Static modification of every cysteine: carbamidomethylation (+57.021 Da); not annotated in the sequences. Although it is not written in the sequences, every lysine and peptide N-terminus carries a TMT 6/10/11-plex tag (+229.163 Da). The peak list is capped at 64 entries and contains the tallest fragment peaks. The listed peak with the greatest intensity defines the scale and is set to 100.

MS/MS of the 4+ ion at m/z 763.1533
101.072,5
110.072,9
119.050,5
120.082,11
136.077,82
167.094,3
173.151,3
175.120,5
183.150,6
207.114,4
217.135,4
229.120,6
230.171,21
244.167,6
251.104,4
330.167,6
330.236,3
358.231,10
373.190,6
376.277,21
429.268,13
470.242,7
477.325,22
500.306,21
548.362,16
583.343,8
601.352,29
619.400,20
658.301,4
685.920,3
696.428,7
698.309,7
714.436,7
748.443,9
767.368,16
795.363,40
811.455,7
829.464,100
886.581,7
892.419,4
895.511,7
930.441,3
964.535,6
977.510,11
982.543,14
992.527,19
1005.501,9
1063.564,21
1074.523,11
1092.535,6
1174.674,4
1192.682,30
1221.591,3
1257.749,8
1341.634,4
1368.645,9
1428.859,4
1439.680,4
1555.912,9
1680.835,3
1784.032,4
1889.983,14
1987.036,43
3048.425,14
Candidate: QAATLDYAPPFQMGHPLSFEAATK
Confidence in the match: very high
Modified residues: only the fixed ones | Elemental formula: C134[13C]8H215N31[15N]2O39S | Monoisotopic mass: 3048.5785 Da | Error: +1.8 ppm | Share of listed intensity explained: 74% | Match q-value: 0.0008 | Taxon: Cupriavidus necator | Neutral mass: 3048.584 Da | Residues whose order the peaks leave open: P10-H15, P16-L17
Identified fragments:
mz,ion
376.277,y1
477.325,y2
548.362,y3
619.400,y4
748.443,y5
895.511,y6
982.543,y7
1192.682,y9
1889.983,y15
1987.036,y16
358.231,b1
429.268,b2
500.306,b3
601.352,b4
714.436,b5
829.464,b6
992.527,b7
1063.564,b8
964.535,y7-18
1174.674,y9-18
583.343,b4-18
696.428,b5-18
811.455,b6-18
330.236,a1
229.120,int(LD)
330.167,int(TLD)
373.190,int(PFQ)
470.242,int(PPFQ)
658.301,int(PPFQMG)
698.309,int(PFQMGH)
101.072,Q immonium
110.072,H immonium
120.082,F immonium
136.077,Y immonium
230.171,cleaved tag

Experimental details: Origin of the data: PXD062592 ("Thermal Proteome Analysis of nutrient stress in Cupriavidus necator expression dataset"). This sample is of Cupriavidus necator H16 origin. Conditions of this sample: strain: H16; material: cells. enzyme=trypsin. Source instrument: Q Exactive. Charge deconvolution was applied to those fragments whose charge was readable.